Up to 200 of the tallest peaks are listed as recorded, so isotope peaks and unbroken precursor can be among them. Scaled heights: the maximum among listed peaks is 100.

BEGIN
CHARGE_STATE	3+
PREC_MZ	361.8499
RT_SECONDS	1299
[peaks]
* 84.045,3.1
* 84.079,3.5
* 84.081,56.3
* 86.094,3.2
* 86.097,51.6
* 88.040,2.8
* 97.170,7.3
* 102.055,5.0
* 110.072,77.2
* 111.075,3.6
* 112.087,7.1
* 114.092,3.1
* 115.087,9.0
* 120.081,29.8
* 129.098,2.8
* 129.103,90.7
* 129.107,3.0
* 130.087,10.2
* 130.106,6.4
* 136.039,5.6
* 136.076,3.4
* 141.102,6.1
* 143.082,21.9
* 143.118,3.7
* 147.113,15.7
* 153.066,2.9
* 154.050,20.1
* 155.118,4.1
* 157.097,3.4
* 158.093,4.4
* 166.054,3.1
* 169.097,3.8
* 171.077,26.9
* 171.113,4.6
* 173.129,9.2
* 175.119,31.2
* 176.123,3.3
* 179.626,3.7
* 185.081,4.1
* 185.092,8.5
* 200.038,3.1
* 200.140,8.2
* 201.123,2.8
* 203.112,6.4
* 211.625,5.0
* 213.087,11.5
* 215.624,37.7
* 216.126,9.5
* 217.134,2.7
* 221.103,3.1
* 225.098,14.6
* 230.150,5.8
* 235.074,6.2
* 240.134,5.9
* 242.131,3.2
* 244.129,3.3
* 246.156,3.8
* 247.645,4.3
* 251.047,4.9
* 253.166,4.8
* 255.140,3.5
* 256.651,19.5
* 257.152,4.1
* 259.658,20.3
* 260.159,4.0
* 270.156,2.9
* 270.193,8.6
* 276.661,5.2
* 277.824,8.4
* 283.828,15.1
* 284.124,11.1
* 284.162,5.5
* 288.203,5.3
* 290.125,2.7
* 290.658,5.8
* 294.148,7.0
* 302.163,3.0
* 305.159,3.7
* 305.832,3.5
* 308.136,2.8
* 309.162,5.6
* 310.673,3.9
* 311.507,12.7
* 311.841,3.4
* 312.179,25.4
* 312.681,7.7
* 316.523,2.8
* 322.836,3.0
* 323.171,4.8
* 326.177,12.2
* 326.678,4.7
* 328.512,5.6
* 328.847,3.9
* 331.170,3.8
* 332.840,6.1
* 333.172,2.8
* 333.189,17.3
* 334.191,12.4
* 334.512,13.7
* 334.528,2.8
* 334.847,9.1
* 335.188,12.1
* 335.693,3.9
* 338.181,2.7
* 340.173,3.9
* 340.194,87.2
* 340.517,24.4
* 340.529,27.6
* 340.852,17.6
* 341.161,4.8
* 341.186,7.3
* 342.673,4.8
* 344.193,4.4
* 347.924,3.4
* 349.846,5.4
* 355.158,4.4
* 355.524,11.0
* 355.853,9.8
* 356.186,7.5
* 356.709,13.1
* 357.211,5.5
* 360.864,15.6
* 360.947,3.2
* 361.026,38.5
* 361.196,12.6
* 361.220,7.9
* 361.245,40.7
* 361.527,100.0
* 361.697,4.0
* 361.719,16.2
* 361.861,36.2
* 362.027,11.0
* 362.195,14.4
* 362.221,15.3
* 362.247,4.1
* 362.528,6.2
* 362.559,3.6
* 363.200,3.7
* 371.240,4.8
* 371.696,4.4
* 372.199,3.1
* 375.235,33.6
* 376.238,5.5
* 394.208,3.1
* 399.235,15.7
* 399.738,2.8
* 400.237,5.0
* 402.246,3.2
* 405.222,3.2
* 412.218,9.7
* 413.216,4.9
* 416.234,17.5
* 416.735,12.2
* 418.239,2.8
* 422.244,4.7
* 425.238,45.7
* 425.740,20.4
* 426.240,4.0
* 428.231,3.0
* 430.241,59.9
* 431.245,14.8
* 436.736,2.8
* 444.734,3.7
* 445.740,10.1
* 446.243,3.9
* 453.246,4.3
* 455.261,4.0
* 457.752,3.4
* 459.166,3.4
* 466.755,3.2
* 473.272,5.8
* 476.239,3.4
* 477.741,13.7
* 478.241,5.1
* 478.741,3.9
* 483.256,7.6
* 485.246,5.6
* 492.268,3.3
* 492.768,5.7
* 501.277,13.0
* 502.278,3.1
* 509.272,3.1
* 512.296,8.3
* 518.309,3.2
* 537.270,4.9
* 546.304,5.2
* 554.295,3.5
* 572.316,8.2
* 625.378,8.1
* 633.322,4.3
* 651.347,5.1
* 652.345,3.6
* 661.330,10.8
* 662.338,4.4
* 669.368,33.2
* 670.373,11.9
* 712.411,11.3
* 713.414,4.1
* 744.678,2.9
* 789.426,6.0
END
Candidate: SM[Oxidation]HSLHSLR - 99%
Mods: oxidation on M2 | Chemical formula: C44H74N16O14S | Calculated mass: 1082.5291 Da | Precursor mass error: -1.1 ppm | Backbone bonds with an ion: 8 of 8 | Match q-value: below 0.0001 | Protein: Calcium-transporting ATPase (PMCA, Q59DP9) | Position in protein: 1129-1137 | Species: Drosophila melanogaster | Order not shown by the fragments: none
Peak identities: 86.097 (immonium L/I), 110.072 (immonium H), 111.075 (immonium H M+1), 112.087 (immonium R-NH3), 158.093 (y1-NH3), 171.077 (b2-CH4SO), 175.119 (y1), 176.123 (y1 M+1), 235.074 (b2), 247.645 (y4-H2O²⁺), 256.651 (y4²⁺), 257.152 (y4²⁺ M+1), 270.193 (y2-H2O), 283.828 (y7³⁺), 284.162 (y7³⁺ M+1), 288.203 (y2), 308.136 (b3-CH4SO), 332.840 (y8³⁺), 333.172 (y8³⁺ M+1), 338.181 (int HSL), 340.517 (prec-CH4SO³⁺), 340.852 (prec-CH4SO³⁺ M+1), 341.186 (prec-CH4SO³⁺ M+2), 355.158 (b6²⁺), 356.709 (y6²⁺), 357.211 (y6²⁺ M+1), 375.235 (y3), 376.238 (y3 M+1), 416.234 (y7-H2O²⁺), 416.735 (y7-H2O²⁺ M+1), 425.238 (y7²⁺), 425.740 (y7²⁺ M+1), 426.240 (y7²⁺ M+2), 459.166 (b4), 512.296 (y4), 625.378 (y5), 712.411 (y6), 713.414 (y6 M+1)

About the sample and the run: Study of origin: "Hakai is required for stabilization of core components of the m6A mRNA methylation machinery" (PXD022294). Sampled organism(s): Drosophila melanogaster. Experimental condition: strain: S2R+; material: cells; genotype: control knockdown (lacZ dsRNA). Digestion was done with trypsin. These are HCD spectra acquired on Q Exactive Plus.